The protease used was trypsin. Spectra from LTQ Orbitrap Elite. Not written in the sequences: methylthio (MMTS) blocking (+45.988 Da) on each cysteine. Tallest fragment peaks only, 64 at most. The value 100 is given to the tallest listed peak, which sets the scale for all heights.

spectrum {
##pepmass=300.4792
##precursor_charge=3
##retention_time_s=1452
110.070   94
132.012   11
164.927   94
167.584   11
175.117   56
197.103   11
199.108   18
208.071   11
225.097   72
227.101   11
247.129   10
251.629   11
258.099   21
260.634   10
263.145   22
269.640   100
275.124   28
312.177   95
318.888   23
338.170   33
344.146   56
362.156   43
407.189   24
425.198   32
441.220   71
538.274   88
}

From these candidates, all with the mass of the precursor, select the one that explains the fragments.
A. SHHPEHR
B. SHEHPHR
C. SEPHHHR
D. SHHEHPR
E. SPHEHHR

A = SHHPEHR.

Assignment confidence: 99%
Ion assignments: 269.640 [y4++] | 312.177 [y2+] | 110.070 [imm H] | 538.274 [y4+] | 225.097 [b2+] | 441.220 [y3+] | 344.146 [b3-H2O+] | 175.117 [y1+] | 362.156 [b3+] | 338.170 [y5++] | 275.124 [HH internal] | 199.108 [PE-CO internal] | 197.103 [a2+] | 227.101 [PE internal] | 247.129 [HH-CO internal] | 260.634 [y4-H2O++]